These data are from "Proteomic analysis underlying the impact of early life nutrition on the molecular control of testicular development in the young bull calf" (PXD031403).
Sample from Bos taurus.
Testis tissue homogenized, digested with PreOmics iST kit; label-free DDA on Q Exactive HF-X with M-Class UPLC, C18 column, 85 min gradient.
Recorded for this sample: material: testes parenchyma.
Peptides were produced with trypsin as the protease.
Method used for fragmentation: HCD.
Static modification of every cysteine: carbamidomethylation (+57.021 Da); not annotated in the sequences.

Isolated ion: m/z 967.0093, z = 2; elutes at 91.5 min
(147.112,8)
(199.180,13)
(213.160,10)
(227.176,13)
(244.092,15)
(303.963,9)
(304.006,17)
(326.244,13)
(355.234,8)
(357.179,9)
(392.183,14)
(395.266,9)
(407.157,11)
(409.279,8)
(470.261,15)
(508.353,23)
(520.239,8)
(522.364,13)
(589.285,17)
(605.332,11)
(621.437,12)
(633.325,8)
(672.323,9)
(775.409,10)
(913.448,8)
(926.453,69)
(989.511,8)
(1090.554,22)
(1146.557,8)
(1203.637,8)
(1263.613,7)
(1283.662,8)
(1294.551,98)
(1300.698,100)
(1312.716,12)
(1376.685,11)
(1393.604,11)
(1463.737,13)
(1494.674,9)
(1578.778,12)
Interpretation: LLQDYPITDVCQVLQK
Est. probability: 99%
Also possible: none
Chemical formula: C86H141N21O27S
Share of listed intensity explained: 42%
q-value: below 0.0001
From protein: TBC1 domain family member 13 (TBC1D13, A0AAA9SJI3)
Species: Bos taurus
Assigned peaks: y1 at 147.112, y6 at 775.409, y8 at 989.511, y9 at 1090.554, y10 at 1203.637, y11 at 1300.698, y12 at 1463.737, y13 at 1578.778, b2 at 227.176, b3 at 355.234, b4 at 470.261, b5 at 633.325, y11-NH3 at 1283.662, a2 at 199.180, a5 at 605.332, int(LQD) at 357.179, int(QDY) at 407.157, int(LQDY) at 520.239